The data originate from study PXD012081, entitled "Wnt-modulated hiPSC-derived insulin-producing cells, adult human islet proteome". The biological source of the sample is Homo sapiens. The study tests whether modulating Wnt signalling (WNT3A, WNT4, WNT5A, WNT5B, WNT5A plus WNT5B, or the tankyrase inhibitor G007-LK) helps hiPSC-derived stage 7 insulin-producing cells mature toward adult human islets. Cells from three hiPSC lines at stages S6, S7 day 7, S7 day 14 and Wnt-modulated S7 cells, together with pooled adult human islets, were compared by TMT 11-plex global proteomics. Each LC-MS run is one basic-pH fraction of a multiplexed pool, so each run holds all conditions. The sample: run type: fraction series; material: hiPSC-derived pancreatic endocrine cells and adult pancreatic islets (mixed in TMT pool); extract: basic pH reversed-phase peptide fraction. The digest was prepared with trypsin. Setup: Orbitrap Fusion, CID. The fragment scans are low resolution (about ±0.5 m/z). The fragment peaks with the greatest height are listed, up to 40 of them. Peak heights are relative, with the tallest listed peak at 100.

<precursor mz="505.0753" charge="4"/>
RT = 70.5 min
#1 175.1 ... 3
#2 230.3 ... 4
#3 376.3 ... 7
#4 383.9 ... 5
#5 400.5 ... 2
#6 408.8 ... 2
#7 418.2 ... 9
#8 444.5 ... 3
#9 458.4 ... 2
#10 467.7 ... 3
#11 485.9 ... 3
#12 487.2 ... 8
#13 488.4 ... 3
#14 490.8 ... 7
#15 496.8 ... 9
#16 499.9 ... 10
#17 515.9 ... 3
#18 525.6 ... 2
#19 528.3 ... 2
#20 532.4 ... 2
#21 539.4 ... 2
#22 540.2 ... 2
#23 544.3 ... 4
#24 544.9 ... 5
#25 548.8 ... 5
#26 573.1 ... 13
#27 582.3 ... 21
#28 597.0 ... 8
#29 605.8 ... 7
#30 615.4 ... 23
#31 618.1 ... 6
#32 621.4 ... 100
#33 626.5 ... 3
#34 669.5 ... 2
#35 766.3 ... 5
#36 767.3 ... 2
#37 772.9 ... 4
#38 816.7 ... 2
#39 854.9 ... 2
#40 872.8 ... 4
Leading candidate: (tmt)-AVQLK(tmt)PRPPQGLVR
Estimated confidence: 99%
Monoisotopic mass: 2016.2726 Da | Matched intensity: 33% | Cleavages seen: 7 of 13 | Protein: Mannosyl-oligosaccharide glucosidase (MOGS, Q13724) | Location: 661-674 | Protein's organism: Homo sapiens | Stretches of unproven order: V2-Q3, L4-K5, P6-R7, P9-L12
What each peak is: 615.4 = b13^3; 582.3 = b12^3; 573.1 = y13^3; 499.9 = b5^2; 418.2 = b7^3; 383.9 = y7^2; 766.3 = y7; 872.8 = b12^2; 175.1 = y1; 626.5 = b7^2; 669.5 = y6; 528.3 = b3; 767.3 = y7 M+1